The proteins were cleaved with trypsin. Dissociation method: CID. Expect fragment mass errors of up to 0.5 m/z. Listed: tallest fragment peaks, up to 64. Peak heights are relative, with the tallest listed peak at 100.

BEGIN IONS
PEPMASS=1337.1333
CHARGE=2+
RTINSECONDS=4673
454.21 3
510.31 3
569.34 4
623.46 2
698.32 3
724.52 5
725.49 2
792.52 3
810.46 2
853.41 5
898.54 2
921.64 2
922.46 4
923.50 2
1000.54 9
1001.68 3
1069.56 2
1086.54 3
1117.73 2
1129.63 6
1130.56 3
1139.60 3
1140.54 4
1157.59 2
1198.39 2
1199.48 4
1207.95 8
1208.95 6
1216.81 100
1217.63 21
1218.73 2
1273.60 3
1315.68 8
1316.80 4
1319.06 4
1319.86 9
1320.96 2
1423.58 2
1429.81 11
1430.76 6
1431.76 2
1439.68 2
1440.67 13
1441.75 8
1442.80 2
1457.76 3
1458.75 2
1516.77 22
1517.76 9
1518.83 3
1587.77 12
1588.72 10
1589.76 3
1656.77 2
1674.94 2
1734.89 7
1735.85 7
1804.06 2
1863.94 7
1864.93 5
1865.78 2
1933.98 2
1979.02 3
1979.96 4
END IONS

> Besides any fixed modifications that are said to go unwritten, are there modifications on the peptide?
No modifications to list.

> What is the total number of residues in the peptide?
23 residues in total.

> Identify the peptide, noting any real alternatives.
#1 QLPELNDEFASNVSEFETLAEYK (confidence 99%)

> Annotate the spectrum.
y4 (510.31), y5 (623.46), y6 (724.52), y6 isotope (725.49), b7-H2O (792.52), b7 (810.46), y7 (853.41), b8-H2O (921.64), b8-NH3 (922.46), b8-NH3 isotope (923.50), y8 (1000.54), y8 isotope (1001.68), b9-NH3 (1069.56), b9 (1086.54), b10-H2O (1139.60), b10-NH3 (1140.54), b10 (1157.59), y21++ or y10 (1216.81), y11 (1315.68), y11 isotope (1316.80), y12 (1429.81), y12 isotope (1430.76), b13-H2O (1439.68), b13-NH3 (1440.67), b13-NH3 isotope (1441.75), b13 (1457.76), b13 isotope (1458.75), y13 (1516.77), y13 isotope (1517.76), y14 (1587.77), y14 isotope (1588.72), b15-NH3 (1656.77), y15 (1734.89), y15 isotope (1735.85), y16 (1863.94), y16 isotope (1864.93), y17 (1979.02), y17 isotope (1979.96)

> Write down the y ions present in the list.
y4, y5, y6, y7, y8, y11, y12, y13, y14, y15, y16 and y17.

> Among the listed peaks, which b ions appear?
b7, b9, b10 and b13.

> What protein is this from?
Trigger factor (tig, A0A1M6FL79, Butyrivibrio fibrisolvens), residues 246 to 268.

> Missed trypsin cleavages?
The peptide contains none.